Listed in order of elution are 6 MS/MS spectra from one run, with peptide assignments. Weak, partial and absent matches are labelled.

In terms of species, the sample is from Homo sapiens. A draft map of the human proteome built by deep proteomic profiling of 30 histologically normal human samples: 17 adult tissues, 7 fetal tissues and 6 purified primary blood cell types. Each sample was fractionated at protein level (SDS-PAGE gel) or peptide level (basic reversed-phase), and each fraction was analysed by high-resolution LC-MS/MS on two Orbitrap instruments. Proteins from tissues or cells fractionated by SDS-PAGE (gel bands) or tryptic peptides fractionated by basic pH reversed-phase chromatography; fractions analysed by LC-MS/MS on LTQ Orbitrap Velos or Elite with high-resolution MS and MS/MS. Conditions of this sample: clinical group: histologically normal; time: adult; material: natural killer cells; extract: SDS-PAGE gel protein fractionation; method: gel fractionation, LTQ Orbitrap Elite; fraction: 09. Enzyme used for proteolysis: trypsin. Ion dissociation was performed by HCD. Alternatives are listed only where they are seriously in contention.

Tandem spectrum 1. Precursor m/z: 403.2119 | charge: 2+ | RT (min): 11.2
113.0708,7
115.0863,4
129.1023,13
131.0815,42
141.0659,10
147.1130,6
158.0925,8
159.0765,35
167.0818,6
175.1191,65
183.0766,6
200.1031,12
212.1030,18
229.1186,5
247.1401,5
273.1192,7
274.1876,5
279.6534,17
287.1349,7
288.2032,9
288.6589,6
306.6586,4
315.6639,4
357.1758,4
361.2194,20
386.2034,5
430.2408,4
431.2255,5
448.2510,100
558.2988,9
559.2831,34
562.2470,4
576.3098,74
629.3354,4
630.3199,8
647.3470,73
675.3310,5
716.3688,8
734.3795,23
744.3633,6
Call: ASAQSSVR
Match confidence: 0.99
Elemental formula: C31H56N12O13 | Share of listed intensity explained: 86% | Protein's organism: Homo sapiens
Peak identities: 131.0815 is a2; 141.0659 is b2-H2O; 158.0925 is y1-NH3; 159.0765 is b2; 175.1191 is y1; 200.1031 is int AQ; 212.1030 is b3-H2O; 274.1876 is y2; 279.6534 is y5-H2O++; 287.1349 is int SAQ; 288.6589 is y5++; 315.6639 is y6-NH3++; 361.2194 is y3; 430.2408 is y4-H2O; 431.2255 is y4-NH3; 448.2510 is y4; 558.2988 is y5-H2O; 559.2831 is y5-NH3; 576.3098 is y5; 629.3354 is y6-H2O; 630.3199 is y6-NH3; 647.3470 is y6; 716.3688 is y7-H2O; 734.3795 is y7

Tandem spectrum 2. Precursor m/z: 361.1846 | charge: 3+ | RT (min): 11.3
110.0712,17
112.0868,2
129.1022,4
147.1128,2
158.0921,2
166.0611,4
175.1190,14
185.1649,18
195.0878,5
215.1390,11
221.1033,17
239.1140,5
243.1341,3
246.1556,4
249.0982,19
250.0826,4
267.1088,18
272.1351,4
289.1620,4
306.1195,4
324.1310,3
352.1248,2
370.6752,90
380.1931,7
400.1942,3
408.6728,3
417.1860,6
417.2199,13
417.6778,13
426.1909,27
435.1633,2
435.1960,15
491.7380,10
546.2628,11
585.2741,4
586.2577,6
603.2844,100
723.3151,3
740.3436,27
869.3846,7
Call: VIEHGEQNR
Match confidence: 0.99
Elemental formula: C44H72N16O16 | Share of listed intensity explained: 88% | Protein's organism: Homo sapiens
Peak identities: 110.0712 is imm H; 112.0868 is imm R-NH3; 158.0921 is y1-NH3; 175.1190 is y1; 185.1649 is a2; 195.0878 is int HG; 215.1390 is int IE-CO; 239.1140 is int EH-CO; 243.1341 is int IE; 249.0982 is int EH-H2O; 267.1088 is int EH; 272.1351 is y2-NH3; 289.1620 is y2; 306.1195 is int EHG-H2O; 324.1310 is int EHG; 370.6752 is y6++; 380.1931 is int IEH; 400.1942 is y3-NH3; 417.2199 is y3; 426.1909 is y7-H2O++; 435.1960 is y7++; 491.7380 is y8++; 546.2628 is y4; 585.2741 is y5-H2O; 586.2577 is y5-NH3; 603.2844 is y5; 723.3151 is y6-NH3; 740.3436 is y6; 869.3846 is y7

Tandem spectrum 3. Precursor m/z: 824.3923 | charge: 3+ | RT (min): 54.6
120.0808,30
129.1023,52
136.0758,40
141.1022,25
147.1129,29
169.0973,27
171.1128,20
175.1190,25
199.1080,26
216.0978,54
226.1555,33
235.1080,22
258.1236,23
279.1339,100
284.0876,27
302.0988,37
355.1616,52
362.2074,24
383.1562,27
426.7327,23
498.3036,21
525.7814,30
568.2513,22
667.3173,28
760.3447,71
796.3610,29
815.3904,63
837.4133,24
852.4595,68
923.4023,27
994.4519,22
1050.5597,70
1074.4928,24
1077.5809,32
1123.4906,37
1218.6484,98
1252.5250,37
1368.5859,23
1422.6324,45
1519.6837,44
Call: EGDVLSNC(cam)EFTPAPTPQEHLTK as its M+1 isotope
Match confidence: 0.90
Elemental formula: C106H164N28O38S | Share of listed intensity explained: 40% | Protein's organism: Homo sapiens
Peak identities: 120.0808 is imm F; 129.1023 is y1-H2O; 147.1129 is y1; 284.0876 is b3-H2O; 302.0988 is b3; 355.1616 is int PQE; 383.1562 is b4-H2O; 426.7327 is y7++; 498.3036 is y4; 525.7814 is y9++; 852.4595 is y7; 1050.5597 is y9; 1218.6484 is y11; 1252.5250 is b11

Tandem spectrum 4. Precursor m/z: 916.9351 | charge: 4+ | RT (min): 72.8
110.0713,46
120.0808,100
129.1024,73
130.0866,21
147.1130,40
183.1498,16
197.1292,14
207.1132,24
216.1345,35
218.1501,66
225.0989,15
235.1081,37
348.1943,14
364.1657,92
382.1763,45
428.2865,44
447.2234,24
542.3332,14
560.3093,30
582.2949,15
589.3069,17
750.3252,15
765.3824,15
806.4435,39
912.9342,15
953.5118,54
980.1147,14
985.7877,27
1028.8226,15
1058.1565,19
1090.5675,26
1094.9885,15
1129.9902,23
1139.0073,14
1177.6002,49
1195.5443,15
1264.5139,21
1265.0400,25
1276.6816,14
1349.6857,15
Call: FSFLSKPVDENHQQDGDEDSLVSHFYTNPIAK
Match confidence: 0.90
Elemental formula: C163H238N42O55 | Share of listed intensity explained: 80% | Protein's organism: Homo sapiens
Peak identities: 110.0713 is imm H; 120.0808 is imm F; 129.1024 is y1-H2O; 130.0866 is y1-NH3; 147.1130 is y1; 197.1292 is int PV; 207.1132 is a2; 216.1345 is int SK; 218.1501 is y2; 225.0989 is int SH; 235.1081 is b2; 348.1943 is int SFL; 364.1657 is b3-H2O; 382.1763 is b3; 428.2865 is y4; 542.3332 is y5; 582.2949 is b5; 589.3069 is y10++; 765.3824 is b13++; 806.4435 is y7; 953.5118 is y8; 985.7877 is y26+++; 1090.5675 is y9; 1094.9885 is b19++; 1129.9902 is b20-NH3++; 1177.6002 is y10; 1276.6816 is y11

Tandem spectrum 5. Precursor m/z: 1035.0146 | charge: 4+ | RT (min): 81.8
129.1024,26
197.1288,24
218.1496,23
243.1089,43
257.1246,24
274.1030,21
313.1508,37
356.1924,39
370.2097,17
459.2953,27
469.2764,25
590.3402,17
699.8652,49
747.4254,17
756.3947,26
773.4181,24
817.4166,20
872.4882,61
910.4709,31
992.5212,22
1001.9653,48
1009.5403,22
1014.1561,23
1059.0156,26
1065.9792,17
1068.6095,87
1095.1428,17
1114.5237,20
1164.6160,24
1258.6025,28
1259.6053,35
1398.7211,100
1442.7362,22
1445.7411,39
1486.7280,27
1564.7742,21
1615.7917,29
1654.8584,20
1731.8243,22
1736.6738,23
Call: QNLLQAAGNVGQASGELLQQIGESDTDPHFQDALMQLAK as its M+1 isotope
Match confidence: 0.85
Alternatives: none of these - 0.15
Elemental formula: C176H283N51O62S | Share of listed intensity explained: 50% | Protein's organism: Homo sapiens
Peak identities: 129.1024 is y1-H2O; 218.1496 is y2; 243.1089 is b2; 257.1246 is int QQ; 274.1030 is int SGE; 356.1924 is b3; 370.2097 is int LQQ; 459.2953 is y4; 469.2764 is b4; 590.3402 is y5; 699.8652 is y12++; 910.4709 is b9; 992.5212 is b10-NH3; 1001.9653 is y18++; 1009.5403 is b10; 1164.6160 is y10; 1398.7211 is y12; 1486.7280 is b29++; 1615.7917 is b31-NH3++

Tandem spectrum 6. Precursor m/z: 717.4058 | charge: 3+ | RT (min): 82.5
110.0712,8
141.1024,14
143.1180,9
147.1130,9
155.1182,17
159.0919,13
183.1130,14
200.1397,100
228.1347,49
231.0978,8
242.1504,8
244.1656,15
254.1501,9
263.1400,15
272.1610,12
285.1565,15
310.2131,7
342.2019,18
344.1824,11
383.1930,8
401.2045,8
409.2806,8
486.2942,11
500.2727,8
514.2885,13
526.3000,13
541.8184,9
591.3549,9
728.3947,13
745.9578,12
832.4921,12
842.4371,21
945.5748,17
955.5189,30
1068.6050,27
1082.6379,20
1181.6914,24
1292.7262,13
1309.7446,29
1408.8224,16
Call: NIGLTELVQIIINTTHLEK as its M+1 isotope
Match confidence: 0.50
Alternatives: NIGLTELVQ(deam)IIINTTHLEK - 0.30; N(deam)IGLTELVQIIINTTHLEK - 0.10
Protein's organism: Homo sapiens
Peak identities under the best match: 110.0712 is imm H; 147.1130 is y1; 200.1397 is a2; 228.1347 is b2; 231.0978 is int TE; 242.1504 is int QI; 254.1501 is int GLT-H2O; 272.1610 is int GLT; 285.1565 is b3; 342.2019 is int ELV; 344.1824 is int LTE; 401.2045 is int GLTE; 526.3000 is y4; 591.3549 is y10++; 728.3947 is y6; 842.4371 is y7; 955.5189 is y8; 1068.6050 is y9; 1181.6914 is y10; 1292.7262 is y11-NH3; 1309.7446 is y11; 1408.8224 is y12